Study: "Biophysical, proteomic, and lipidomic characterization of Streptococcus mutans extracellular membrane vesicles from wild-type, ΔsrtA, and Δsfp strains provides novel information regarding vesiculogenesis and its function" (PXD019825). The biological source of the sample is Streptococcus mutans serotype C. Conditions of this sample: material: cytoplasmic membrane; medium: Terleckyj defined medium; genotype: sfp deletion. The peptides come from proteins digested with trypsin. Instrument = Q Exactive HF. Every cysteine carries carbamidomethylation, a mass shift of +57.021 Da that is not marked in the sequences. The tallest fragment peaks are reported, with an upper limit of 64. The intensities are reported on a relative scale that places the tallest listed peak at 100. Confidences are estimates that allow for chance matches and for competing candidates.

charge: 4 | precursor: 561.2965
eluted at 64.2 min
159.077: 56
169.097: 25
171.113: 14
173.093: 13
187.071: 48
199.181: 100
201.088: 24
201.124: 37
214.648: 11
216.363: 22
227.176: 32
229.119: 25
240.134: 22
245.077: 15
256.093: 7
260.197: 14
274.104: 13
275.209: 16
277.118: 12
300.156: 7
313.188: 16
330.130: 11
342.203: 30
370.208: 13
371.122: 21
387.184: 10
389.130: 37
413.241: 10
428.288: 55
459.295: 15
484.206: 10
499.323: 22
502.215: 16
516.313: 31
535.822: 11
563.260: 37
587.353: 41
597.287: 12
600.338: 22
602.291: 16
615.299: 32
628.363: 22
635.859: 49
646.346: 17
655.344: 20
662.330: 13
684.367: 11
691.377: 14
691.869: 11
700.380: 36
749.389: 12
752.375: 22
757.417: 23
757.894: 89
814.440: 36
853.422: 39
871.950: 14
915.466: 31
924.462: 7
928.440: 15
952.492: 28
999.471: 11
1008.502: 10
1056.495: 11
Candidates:
1. IIDASDIDEAEDRVIAGPSKK - 0.99
PTMs: none; Precursor error: +3.6 ppm; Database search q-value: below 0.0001; Protein: ATP-dependent zinc metalloprotease FtsH (ftsH, A0AAX1K1F0); Observed mass: 2241.157 Da
Ion assignments: int. AS at 159.077; int. EA-CO at 173.093; int. DA at 187.071; a2 at 199.181; int. EA at 201.088; int. ID-CO at 201.124; b2 at 227.176; int. ID at 229.119; int. DE at 245.077; int. DAS-H2O at 256.093; int. DAS at 274.104; y2 at 275.209; int. IDA at 300.156; int. PSK at 313.188; int. EAE at 330.130; b3 at 342.203; int. GPSK at 370.208; int. DASD at 389.130; b4 at 413.241; y4 at 459.295; y5 at 516.313; y10++ at 535.822; y6 at 587.353; b6-H2O at 597.287; y11++ at 600.338; b6 at 615.299; y12++ at 635.859; y13-H2O++ at 691.377; y13-NH3++ at 691.869; y13++ at 700.380; y14-NH3++ at 749.389; y14++ at 757.894; y15++ at 814.440; y16++ at 871.950; y17++ at 915.466; y19++ at 1008.502